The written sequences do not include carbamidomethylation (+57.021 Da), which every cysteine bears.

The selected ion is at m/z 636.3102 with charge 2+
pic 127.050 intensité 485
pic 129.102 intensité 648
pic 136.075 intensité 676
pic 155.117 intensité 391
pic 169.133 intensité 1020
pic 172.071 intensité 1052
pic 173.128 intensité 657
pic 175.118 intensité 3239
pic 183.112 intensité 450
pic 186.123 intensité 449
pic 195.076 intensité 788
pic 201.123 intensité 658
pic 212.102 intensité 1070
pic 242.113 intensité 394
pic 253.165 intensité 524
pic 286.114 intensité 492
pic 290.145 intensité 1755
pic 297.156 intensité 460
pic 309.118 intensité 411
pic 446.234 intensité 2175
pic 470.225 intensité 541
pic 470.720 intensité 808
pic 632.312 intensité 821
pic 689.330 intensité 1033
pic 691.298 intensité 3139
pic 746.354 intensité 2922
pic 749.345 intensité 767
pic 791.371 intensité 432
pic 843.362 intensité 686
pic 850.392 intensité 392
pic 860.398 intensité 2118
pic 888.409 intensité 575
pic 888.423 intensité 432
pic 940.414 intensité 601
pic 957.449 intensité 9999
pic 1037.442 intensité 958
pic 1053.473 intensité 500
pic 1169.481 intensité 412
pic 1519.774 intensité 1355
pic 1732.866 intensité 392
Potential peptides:
1. LSNPNGGWGVDR, probability 0.99
Mods: none
Molecular formula: C54H82N18O18
Mass error: +0.3 ppm
Matched intensity: 66%
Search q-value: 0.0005
From protein: Ribosomal 60S subunit protein L7A (DASC09_000330, A0AAV5QD89)
Position in protein: 217-228
Order not shown by the fragments: L1-S2, G9-V10
Peak identities: 957.449 = y_9; 175.118 = y_1; 746.354 = y_7; 446.234 = y_4; 860.398 = y_8; 290.145 = y_2; 212.102 = int NP; 172.071 = int NG; 689.330 = y_6; 632.312 = y_5; 470.720 = y_9-NH3++; 201.123 = b_2; 173.128 = a_2; 940.414 = y_9-NH3; 470.225 = y_9-H2O++; 1053.473 = y_10-H2O; 297.156 = b_3-H2O; 183.112 = b_2-H2O

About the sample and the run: Derived from Saccharomycopsis capsularis. Cells from YM agar (25 °C, 24 days) lysed and digested with LysC/trypsin using Preomics iST kit, with or without iST fractionation; C18 nanoLC, 60 or 180 min gradient, Q Exactive DDA top-12 HCD. The protease here was trypsin. Instrument = Q Exactive. Where isotope peaks gave a fragment's charge, it was converted to its singly charged m/z.